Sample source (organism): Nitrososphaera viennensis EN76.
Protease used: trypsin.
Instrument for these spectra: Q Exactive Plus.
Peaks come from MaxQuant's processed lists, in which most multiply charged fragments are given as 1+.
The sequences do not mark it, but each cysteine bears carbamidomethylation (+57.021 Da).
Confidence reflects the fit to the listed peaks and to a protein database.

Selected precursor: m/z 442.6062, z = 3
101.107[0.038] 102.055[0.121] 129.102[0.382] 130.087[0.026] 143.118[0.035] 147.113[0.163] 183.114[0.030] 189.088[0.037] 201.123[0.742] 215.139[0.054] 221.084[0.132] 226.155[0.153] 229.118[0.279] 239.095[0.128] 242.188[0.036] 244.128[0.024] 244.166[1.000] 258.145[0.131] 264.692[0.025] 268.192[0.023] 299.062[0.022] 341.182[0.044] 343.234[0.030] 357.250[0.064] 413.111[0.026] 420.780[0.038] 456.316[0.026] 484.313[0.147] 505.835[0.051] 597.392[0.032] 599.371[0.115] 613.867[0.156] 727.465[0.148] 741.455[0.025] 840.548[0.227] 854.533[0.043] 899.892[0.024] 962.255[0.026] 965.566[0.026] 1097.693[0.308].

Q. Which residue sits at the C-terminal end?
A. Lysine (K)

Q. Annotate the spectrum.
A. 147.113 y1 +K | 244.166 y2 +P | 357.250 y3 +L | 599.371 y5 +LE | 727.465 y6 +K | 840.548 y7 +L | 420.780 y7 2+ | 505.835 y9 2+ +GI | 1097.693 y10 +S | 613.867 y11 2+ +E | 229.118 b2 +VE | 129.102 y1-H2O | 130.087 y1-NH3 | 226.155 y2-H2O | 201.123 a2 | 242.188 LK internal | 258.145 SGI internal | 484.313 LKLE internal | 101.107 Imm-K | 102.055 Imm-E

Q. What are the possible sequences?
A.
  VESGILKLELPK 99%

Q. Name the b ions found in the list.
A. b2.